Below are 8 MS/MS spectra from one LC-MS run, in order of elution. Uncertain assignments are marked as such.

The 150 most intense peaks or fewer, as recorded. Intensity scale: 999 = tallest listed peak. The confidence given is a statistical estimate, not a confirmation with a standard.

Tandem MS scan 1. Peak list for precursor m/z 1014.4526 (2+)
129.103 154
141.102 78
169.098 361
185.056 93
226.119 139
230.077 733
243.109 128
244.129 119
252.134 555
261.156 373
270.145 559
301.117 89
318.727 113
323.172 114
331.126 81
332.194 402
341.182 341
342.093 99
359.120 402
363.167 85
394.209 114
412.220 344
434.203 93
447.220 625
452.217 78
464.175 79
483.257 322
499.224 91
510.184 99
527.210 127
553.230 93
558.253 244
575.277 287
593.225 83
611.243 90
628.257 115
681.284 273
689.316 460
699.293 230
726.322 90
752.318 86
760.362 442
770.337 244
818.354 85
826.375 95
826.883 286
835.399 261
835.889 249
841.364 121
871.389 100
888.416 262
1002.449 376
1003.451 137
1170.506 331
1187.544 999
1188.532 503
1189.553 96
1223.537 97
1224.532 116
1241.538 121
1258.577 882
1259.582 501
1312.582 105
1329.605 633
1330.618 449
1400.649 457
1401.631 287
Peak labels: 261.156 y2 | 332.194 y3 | 447.220 y4 | 575.277 y5 | 689.316 y6 | 760.362 y7 | 888.416 y8 | 1002.449 y9 | 1187.544 y11 | 1258.577 y12 | 1329.605 y13 | 1400.649 y14 | 835.399 y17^2+ | 230.077 b2 | 359.120 b3 | 527.210 b5 | 628.257 b6 | 699.293 b7 | 770.337 b8 | 841.364 b9 | 129.103 y1-H2O | 244.129 y2-NH3 | 558.253 y5-NH3 | 871.389 y8-NH3 | 1170.506 y11-NH3 | 1241.538 y12-NH3 | 1312.582 y13-NH3 | 826.883 y17-NH3^2+ | 342.093 b3-NH3 | 510.184 b5-NH3 | 681.284 b7-H2O | 752.318 b8-H2O | 331.126 a3 | 141.102 int. PA-CO | 169.098 int. PA | 243.109 int. QN | 252.134 int. PAT-H2O | 270.145 int. PAT | 301.117 int. N[Deamidated]AN | 341.182 int. PATA | 412.220 int. PATAA | 483.257 int. PATAAA | 1003.451 y9 isotope | 1259.582 y12 isotope | 1330.618 y13 isotope
Peptide: N[Deamidated]NEPATAAAGQNQANQN[Deamidated]ANK 0.75; or NN[Deamidated]EPATAAAGQNQANQN[Deamidated]ANK 0.20
Too few site-determining ions to place the modification firmly.

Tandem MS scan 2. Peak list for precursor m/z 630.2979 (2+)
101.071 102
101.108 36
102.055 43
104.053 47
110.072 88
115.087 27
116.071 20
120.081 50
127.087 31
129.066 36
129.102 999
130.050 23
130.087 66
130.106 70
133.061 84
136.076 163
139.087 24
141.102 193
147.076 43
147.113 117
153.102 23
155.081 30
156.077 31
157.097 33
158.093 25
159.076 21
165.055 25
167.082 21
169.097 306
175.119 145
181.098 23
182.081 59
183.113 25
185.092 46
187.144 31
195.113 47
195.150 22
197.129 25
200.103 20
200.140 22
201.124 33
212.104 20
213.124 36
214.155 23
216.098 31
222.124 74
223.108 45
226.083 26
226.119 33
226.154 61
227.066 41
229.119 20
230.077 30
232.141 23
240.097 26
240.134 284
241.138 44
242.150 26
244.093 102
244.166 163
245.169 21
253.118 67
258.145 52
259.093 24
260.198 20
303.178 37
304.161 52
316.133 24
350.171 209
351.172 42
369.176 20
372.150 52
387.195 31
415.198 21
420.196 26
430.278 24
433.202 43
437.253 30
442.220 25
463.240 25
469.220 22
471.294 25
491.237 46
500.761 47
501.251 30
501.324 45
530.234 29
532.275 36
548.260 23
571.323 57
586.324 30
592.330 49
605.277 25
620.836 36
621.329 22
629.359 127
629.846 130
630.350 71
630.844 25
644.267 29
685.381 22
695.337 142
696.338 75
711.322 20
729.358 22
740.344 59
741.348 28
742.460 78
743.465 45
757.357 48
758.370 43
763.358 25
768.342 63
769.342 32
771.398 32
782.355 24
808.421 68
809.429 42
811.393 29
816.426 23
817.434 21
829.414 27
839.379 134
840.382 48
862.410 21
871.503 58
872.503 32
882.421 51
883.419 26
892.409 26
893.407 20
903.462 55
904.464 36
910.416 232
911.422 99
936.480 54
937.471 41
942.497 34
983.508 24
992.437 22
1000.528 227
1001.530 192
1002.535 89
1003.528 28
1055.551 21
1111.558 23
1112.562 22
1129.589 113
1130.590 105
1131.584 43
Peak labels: 182.081 y1 | 253.118 y2 | 350.171 y3 | 129.066 b2 | 226.119 b3 | 491.237 b6 | 548.260 b7 | 605.277 b8 | 768.342 b9 | 839.379 b10 | 420.196 b10^2+ | 910.416 b11 | 892.409 b11-H2O | 101.071 a2 | 463.240 a6 | 740.344 a9 | 882.421 a11 | 110.072 H immonium | 136.076 Y immonium | 351.172 y3 isotope | 741.348 a9 isotope | 769.342 b9 isotope | 840.382 b10 isotope | 883.419 a11 isotope | 893.407 b11-H2O isotope | 911.422 b11 isotope
Peptide: AGPAGHGGYAAPAY 0.99

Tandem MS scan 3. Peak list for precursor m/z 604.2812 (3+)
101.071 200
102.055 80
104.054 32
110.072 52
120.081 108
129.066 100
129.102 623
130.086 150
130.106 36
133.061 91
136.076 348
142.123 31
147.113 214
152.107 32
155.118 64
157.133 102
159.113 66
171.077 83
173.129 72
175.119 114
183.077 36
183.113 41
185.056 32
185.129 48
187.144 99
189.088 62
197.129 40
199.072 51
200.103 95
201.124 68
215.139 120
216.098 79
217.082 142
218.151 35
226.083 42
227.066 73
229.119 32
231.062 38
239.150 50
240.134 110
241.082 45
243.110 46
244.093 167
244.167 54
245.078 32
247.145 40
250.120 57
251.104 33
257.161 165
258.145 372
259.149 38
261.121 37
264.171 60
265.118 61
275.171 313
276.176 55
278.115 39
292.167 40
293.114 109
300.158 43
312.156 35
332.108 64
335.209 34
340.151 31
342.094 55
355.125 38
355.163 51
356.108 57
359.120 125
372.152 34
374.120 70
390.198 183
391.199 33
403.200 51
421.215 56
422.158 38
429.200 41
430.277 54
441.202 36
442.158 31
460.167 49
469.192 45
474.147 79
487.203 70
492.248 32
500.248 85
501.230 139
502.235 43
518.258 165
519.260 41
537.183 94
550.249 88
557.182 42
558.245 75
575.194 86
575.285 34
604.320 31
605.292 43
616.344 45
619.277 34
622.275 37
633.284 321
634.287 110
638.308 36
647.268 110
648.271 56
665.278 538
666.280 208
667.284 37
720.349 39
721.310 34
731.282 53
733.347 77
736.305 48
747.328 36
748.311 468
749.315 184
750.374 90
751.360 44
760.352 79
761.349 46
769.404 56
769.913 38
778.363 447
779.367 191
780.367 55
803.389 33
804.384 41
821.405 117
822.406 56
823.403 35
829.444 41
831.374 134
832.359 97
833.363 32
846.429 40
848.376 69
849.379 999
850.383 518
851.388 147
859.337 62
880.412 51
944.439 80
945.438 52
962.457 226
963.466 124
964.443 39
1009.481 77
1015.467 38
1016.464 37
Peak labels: 147.113 y1 | 275.171 y2 | 390.198 y3 | 518.258 y4 | 633.284 y5 | 748.311 y6 | 292.167 b2 | 550.249 b4 | 665.278 b5 | 778.363 b6 | 129.102 y1-H2O | 130.086 y1-NH3 | 257.161 y2-H2O | 258.145 y2-NH3 | 500.248 y4-H2O | 501.230 y4-NH3 | 731.282 y6-NH3 | 944.439 y8-H2O | 1015.467 y9-H2O | 403.200 b3-H2O | 647.268 b5-H2O | 264.171 a2 | 157.133 int. LA-CO | 185.129 int. LA | 187.144 int. LT-CO | 189.088 int. TD-CO | 197.129 int. LT-H2O | 199.072 int. TD-H2O | 201.124 int. DL-CO | 215.139 int. LT | 216.098 int. DQ-CO | 217.082 int. TD | 227.066 int. ED-H2O | 229.119 int. DL | 231.062 int. DD | 244.093 int. DQ | 245.078 int. ED | 265.118 int. YE-CO | 293.114 int. YE | 300.158 int. DLA | 332.108 int. TDD | 356.108 int. EED-H2O | 359.120 int. DDQ | 372.152 int. QN[Deamidated]Q | 374.120 int. EED | 422.158 int. YEE | 429.200 int. EDLA | 460.167 int. TDDQ | 474.147 int. DDQN[Deamidated] | 487.203 int. EEDL | 537.183 int. YEED | 101.071 Q immonium | 102.055 E immonium | 136.076 Y immonium | 130.106 y1-H2O isotope | 259.149 y2-NH3 isotope | 276.176 y2 isotope | 391.199 y3 isotope | 502.235 y4-NH3 isotope | 519.260 y4 isotope | 634.287 y5 isotope | 648.271 b5-H2O isotope | 666.280 b5 isotope | 667.284 b5 2nd isotope | 749.315 y6 isotope | 779.367 b6 isotope | 780.367 b6 2nd isotope | 945.438 y8-H2O isotope | 1016.464 y9-H2O isotope
Peptide: KYEEDLALTDDQN[Deamidated]QK 0.99

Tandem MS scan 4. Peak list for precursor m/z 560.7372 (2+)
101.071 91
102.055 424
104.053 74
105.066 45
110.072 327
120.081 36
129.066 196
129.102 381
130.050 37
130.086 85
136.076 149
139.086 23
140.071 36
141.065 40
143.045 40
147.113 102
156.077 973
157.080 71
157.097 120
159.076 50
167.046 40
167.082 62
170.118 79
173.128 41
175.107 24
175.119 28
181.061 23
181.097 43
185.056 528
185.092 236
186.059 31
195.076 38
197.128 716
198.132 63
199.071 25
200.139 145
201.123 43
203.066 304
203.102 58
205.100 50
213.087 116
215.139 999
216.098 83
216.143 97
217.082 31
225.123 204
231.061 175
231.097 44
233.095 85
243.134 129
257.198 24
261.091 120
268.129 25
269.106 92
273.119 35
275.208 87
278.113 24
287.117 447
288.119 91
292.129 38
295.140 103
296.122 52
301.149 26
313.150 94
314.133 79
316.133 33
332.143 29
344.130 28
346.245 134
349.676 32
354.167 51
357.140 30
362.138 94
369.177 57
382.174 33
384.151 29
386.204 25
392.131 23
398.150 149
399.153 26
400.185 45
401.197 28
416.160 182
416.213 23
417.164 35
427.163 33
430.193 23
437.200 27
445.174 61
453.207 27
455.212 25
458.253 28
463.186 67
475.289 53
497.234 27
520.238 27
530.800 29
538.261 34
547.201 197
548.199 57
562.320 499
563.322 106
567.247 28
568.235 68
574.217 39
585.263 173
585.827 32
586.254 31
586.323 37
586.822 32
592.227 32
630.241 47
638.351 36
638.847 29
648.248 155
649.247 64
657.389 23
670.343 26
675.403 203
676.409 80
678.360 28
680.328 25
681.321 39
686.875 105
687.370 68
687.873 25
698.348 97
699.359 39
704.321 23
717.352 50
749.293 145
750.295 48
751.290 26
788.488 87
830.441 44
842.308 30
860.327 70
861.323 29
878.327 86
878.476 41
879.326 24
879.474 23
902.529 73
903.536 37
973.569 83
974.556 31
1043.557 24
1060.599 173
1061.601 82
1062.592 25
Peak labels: 156.077 y1 | 287.117 y2 | 416.160 y3 | 547.201 y4 | 648.248 y5 | 749.293 y6 | 243.134 b2 | 269.106 y2-H2O | 398.150 y3-H2O | 630.241 y5-H2O | 860.327 y7-H2O | 225.123 b2-H2O | 354.167 b3-H2O | 455.212 b4-H2O | 102.055 a1 | 215.139 a2 | 314.133 int. ETT-H2O | 332.143 int. ETT | 344.130 int. TME-H2O | 362.138 int. TME | 392.131 int. MEM | 463.186 int. ETTM | 104.053 M immonium | 110.072 H immonium | 157.080 y1 isotope | 216.143 a2 isotope | 288.119 y2 isotope | 399.153 y3-H2O isotope | 417.164 y3 isotope | 548.199 y4 isotope | 649.247 y5 isotope | 750.295 y6 isotope | 861.323 y7-H2O isotope
Peptide: EIETTMEMH 0.99

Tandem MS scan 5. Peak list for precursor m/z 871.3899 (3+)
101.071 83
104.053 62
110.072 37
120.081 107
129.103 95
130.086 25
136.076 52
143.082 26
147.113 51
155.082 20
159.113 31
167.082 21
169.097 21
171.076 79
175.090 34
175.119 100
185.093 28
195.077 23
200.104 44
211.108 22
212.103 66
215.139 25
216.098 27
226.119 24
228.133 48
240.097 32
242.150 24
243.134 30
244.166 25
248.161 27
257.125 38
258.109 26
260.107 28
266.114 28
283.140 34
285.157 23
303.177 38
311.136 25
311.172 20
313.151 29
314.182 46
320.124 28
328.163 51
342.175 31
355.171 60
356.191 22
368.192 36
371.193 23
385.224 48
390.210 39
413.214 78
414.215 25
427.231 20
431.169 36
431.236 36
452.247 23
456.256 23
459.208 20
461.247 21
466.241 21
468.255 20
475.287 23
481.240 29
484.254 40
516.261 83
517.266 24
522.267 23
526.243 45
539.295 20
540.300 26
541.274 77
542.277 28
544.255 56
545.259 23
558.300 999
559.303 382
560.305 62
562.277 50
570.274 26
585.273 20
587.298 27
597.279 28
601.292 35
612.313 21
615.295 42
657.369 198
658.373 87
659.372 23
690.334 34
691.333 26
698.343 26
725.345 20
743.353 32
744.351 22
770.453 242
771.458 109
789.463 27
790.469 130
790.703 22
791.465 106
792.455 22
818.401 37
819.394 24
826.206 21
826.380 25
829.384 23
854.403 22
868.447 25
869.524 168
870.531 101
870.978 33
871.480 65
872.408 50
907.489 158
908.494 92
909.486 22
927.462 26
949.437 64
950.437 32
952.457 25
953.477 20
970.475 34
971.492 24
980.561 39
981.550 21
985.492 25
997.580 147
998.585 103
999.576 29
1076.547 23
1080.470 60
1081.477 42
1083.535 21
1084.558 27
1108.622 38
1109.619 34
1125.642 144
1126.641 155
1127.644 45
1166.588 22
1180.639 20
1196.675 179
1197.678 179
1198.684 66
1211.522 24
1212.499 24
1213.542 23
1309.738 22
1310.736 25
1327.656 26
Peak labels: 175.119 y1 | 303.177 y2 | 431.236 y3 | 562.277 y4 | 690.334 y5 | 818.401 y6 | 949.437 y7 | 1080.470 y8 | 1211.522 y9 | 243.134 b2 | 371.193 b3 | 698.343 b6 | 829.384 b7 | 215.139 a2 | 101.071 Q immonium | 104.053 M immonium | 691.333 y5 isotope | 950.437 y7 isotope | 1081.477 y8 isotope
Peptide: IEQAQQMAQQN[Deamidated]QMMMQQMQQR as its M+2 isotope 0.35; or IEQAQQMAQQNQMMMQQMQQR as its M+3 isotope 0.25; or IEQAQQMAQQ[Deamidated]NQMMMQQMQQR as its M+2 isotope 0.10; or IEQAQQMAQ[Deamidated]QNQMMMQQMQQR as its M+2 isotope 0.10
The 1 Da shift has two readings: isotope or deamidation.

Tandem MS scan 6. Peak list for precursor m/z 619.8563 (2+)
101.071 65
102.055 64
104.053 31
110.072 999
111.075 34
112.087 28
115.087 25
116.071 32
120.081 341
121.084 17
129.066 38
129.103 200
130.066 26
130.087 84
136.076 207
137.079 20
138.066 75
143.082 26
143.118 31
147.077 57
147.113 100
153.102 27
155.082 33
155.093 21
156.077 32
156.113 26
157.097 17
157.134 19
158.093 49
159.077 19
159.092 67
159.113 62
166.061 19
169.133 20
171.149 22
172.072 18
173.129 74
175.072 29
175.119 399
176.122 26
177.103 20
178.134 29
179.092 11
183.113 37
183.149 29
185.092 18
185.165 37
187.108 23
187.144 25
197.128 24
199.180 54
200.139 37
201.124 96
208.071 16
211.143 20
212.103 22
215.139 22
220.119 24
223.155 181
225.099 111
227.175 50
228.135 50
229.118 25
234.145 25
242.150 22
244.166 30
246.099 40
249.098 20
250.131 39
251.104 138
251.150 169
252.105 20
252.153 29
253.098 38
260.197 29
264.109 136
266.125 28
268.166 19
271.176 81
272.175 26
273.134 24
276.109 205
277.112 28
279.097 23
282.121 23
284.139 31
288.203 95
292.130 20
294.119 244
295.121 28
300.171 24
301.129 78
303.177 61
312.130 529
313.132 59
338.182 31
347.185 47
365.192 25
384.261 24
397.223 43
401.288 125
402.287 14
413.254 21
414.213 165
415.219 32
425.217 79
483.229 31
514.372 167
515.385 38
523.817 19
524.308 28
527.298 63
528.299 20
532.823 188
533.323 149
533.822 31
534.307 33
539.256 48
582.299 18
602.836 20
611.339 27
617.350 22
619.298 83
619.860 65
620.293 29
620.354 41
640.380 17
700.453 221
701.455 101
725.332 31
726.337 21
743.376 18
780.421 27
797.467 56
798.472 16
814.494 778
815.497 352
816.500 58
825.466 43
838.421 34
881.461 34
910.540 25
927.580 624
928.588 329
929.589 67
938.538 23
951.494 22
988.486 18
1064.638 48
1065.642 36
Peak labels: 175.119 y1 | 288.203 y2 | 401.288 y3 | 514.372 y4 | 700.453 y5 | 814.494 y6 | 927.580 y7 | 1064.638 y8 | 532.823 y8^2+ | 175.072 b2 | 312.130 b3 | 425.217 b4 | 539.256 b5 | 725.332 b6 | 838.421 b7 | 158.093 y1-NH3 | 271.176 y2-NH3 | 384.261 y3-NH3 | 797.467 y6-NH3 | 524.308 y8-NH3^2+ | 294.119 b3-H2O | 147.077 a2 | 284.139 a3 | 611.339 parent-NH3^2+ | 199.180 int. LI-CO | 200.139 int. LN-CO | 223.155 int. HL-CO | 225.099 int. SH | 227.175 int. LI | 228.135 int. LN | 251.150 int. HL | 272.175 int. WL-CO | 273.134 int. NW-CO | 300.171 int. WL | 301.129 int. NW | 338.182 int. SHL | 365.192 int. HLN | 413.254 int. WLI | 414.213 int. LNW | 527.298 int. LNWL | 110.072 H immonium | 112.087 R-NH3 immonium | 159.092 W immonium | 111.075 H immonium isotope | 176.122 y1 isotope | 252.153 int. HL isotope | 295.121 b3-H2O isotope | 313.132 b3 isotope | 402.287 y3 isotope | 415.219 int. LNW isotope | 528.299 int. LNWL isotope | 533.323 y8^2+ isotope | 533.822 y8^2+ 2nd isotope | 701.455 y5 isotope | 726.337 b6 isotope | 798.472 y6-NH3 isotope | 815.497 y6 isotope | 816.500 y6 2nd isotope | 928.588 y7 isotope | 929.589 y7 2nd isotope | 1065.642 y8 isotope
Peptide: SSHLNWLIIR 0.99

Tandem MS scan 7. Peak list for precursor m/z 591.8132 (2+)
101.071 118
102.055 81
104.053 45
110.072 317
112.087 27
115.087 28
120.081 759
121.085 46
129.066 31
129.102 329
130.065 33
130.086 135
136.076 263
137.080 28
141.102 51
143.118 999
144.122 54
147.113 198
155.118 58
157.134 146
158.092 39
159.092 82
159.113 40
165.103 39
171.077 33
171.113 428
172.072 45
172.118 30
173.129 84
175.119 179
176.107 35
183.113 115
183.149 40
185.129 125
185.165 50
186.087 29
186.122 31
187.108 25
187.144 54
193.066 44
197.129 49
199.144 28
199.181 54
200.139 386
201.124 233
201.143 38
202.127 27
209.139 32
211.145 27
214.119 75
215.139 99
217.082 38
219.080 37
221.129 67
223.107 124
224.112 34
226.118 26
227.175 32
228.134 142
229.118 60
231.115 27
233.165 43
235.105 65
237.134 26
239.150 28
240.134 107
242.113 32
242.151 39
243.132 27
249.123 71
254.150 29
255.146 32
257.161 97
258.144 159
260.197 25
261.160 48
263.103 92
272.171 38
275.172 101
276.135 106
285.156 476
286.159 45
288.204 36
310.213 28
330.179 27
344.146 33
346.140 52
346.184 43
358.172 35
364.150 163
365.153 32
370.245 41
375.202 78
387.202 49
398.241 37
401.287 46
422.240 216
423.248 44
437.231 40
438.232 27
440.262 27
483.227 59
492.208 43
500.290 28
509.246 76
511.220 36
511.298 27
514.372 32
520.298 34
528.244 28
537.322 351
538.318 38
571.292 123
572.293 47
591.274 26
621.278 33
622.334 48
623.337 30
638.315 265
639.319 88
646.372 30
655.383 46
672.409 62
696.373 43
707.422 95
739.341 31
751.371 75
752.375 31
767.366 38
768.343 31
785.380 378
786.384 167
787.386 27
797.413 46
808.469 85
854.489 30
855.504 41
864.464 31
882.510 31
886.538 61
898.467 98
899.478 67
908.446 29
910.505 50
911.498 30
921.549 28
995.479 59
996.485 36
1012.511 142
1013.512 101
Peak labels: 147.113 y1 | 275.172 y2 | 422.240 y3 | 638.315 y5 | 785.380 y6 | 898.467 y7 | 1012.511 y8 | 171.113 b2 | 285.156 b3 | 398.241 b4 | 908.446 b8 | 129.102 y1-H2O | 130.086 y1-NH3 | 258.144 y2-NH3 | 767.366 y6-H2O | 995.479 y8-NH3 | 143.118 a2 | 257.161 a3 | 370.245 a4 | 186.122 int. VN-CO | 200.139 int. NL-CO | 214.119 int. VN | 217.082 int. TD | 221.129 int. FT-CO | 228.134 int. NL | 231.115 int. FT-H2O | 233.165 int. LF-CO | 249.123 int. FT | 261.160 int. LF | 263.103 int. DF | 276.135 int. FQ | 346.140 int. FTD-H2O | 364.150 int. FTD | 375.202 int. NLF | 492.208 int. TDFQ | 511.220 int. FTDF | 101.071 Q immonium | 120.081 F immonium | 121.085 F immonium isotope | 144.122 a2 isotope | 172.118 b2 isotope | 201.143 int. NL-CO isotope | 286.159 b3 isotope | 365.153 int. FTD isotope | 639.319 y5 isotope | 786.384 y6 isotope | 787.386 y6 2nd isotope | 899.478 y7 isotope | 996.485 y8-NH3 isotope | 1013.512 y8 isotope
Peptide: AVNLFTDFQK 0.99

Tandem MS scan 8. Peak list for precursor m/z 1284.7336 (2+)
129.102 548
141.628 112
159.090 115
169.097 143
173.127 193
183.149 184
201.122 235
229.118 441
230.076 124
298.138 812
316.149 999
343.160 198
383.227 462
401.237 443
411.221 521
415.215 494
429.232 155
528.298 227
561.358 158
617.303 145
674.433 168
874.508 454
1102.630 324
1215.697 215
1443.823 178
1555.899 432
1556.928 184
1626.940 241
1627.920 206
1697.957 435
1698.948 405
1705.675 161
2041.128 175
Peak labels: 561.358 y5 | 674.433 y6 | 874.508 y8 | 1102.630 y10 | 1215.697 y11 | 1443.823 y13 | 1556.928 y14 | 1627.920 y15 | 229.118 b2 | 316.149 b3 | 429.232 b4 | 528.298 b5 | 129.102 y1-H2O | 298.138 b3-H2O | 411.221 b4-H2O | 201.122 a2 | 401.237 a4 | 415.215 int. DSIV
Peptide: LDSIVNNIAALN[Deamidated]LLEVAELSTLLK as its M+1 isotope 0.40; or LDSIVNN[Deamidated]IAALN[Deamidated]LLEVAELSTLLK 0.25; or LDSIVN[Deamidated]NIAALN[Deamidated]LLEVAELSTLLK 0.20

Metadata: The material is from Drosophila melanogaster. The study asks how piRNA precursors from dual-strand clusters in Drosophila ovaries are exported from the nucleus, and identifies Bootlegger and Nxf3 as required factors. Nxf3 was immunoprecipitated from wild-type ovaries and its co-purifying proteins were identified by mass spectrometry. Ovaries from about 100 w1118 flies lysed in RIPA buffer, Nxf3 immunoprecipitated with an antibody on protein A/G magnetic beads, trypsin-digested on beads, analysed on a Q Exactive HF and searched with SequestHT in Proteome Discoverer 2.2. Sample conditions: strain: w1118; material: ovary; genotype: wild type (control); time: 3-5 days old; treatment: Nxf3 immunoprecipitation; extract: anti-Nxf3 immunoprecipitate, on-bead trypsin digest. For digestion, trypsin was used. The instrument in this experiment was Q Exactive HF; ions were fragmented by HCD.